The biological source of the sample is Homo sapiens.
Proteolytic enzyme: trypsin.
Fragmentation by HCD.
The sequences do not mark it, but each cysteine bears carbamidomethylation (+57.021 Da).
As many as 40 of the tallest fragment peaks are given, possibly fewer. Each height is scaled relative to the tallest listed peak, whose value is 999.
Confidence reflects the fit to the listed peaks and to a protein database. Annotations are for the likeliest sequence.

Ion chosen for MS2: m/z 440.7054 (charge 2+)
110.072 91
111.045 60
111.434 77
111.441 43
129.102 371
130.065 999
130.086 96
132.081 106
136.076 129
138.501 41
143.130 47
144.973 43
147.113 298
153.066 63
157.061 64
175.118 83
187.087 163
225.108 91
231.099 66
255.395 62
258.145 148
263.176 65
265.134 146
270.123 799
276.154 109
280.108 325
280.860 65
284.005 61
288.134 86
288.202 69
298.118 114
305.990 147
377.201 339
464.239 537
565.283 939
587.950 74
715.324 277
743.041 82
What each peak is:
y1: 147.11
y2: 276.15
y3: 377.20
y4: 464.24
y5: 565.28
y1-H2O: 129.10
y1-NH3: 130.09
y2-H2O: 258.15
b2-H2O: 298.12
a2: 288.13
Interpretation: EWTSTEK (confident)
Chemical formula: C38H57N9O15
Precursor mass error: -1.3 ppm
Organism: Homo sapiens
Residues whose order the peaks leave open: E1-W2